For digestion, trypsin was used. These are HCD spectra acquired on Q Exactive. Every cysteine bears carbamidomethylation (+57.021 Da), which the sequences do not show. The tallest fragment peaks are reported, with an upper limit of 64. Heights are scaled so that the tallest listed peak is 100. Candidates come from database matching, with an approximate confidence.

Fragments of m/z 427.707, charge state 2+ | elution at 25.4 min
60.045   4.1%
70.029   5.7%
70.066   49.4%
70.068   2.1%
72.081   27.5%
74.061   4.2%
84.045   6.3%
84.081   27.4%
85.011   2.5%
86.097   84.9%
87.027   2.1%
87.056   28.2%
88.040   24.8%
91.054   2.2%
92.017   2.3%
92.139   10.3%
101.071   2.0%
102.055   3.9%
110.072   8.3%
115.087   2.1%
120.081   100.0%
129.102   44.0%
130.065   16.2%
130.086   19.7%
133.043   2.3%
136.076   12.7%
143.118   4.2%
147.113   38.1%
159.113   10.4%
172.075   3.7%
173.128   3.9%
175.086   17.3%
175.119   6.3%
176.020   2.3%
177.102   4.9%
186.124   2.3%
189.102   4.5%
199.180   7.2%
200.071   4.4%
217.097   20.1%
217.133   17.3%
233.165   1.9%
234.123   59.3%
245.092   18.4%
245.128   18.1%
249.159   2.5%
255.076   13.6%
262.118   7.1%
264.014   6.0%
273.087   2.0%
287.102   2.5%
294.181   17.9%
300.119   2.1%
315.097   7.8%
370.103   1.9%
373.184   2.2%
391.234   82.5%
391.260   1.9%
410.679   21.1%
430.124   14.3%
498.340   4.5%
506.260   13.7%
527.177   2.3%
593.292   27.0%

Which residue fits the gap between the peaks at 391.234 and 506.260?
Spacing 115.026 -> aspartate (D), residue mass 115.027.

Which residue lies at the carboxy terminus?
Lysine, i.e. K.

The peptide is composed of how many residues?
7 residues in total.

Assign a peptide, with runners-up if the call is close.
NFSDPFK, probability 0.99

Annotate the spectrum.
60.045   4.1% imm(S)
70.029   5.7% none
70.066   49.4% imm(P)
70.068   2.1% none
72.081   27.5% none
74.061   4.2% none
84.045   6.3% none
84.081   27.4% imm(K-NH3)
85.011   2.5% none
86.097   84.9% none
87.027   2.1% none
87.056   28.2% a1
88.040   24.8% imm(D)
91.054   2.2% none
92.017   2.3% none
92.139   10.3% none
101.071   2.0% none
102.055   3.9% none
110.072   8.3% none
115.087   2.1% none
120.081   100.0% imm(F)
129.102   44.0% y1-H2O
130.065   16.2% none
130.086   19.7% y1-NH3
133.043   2.3% none
136.076   12.7% none
143.118   4.2% none
147.113   38.1% y1
159.113   10.4% none
172.075   3.7% none
173.128   3.9% none
175.086   17.3% none
175.119   6.3% none
176.020   2.3% none
177.102   4.9% none
186.124   2.3% none
189.102   4.5% none
199.180   7.2% none
200.071   4.4% none
217.097   20.1% none
217.133   17.3% internal PF-CO
233.165   1.9% none
234.123   59.3% a2
245.092   18.4% b2-NH3
245.128   18.1% internal PF
249.159   2.5% none
255.076   13.6% none
262.118   7.1% b2
264.014   6.0% none
273.087   2.0% none
287.102   2.5% none
294.181   17.9% y2
300.119   2.1% internal SDP
315.097   7.8% none
370.103   1.9% none
373.184   2.2% none
391.234   82.5% y3
391.260   1.9% none
410.679   21.1% none
430.124   14.3% none
498.340   4.5% none
506.260   13.7% y4
527.177   2.3% none
593.292   27.0% y5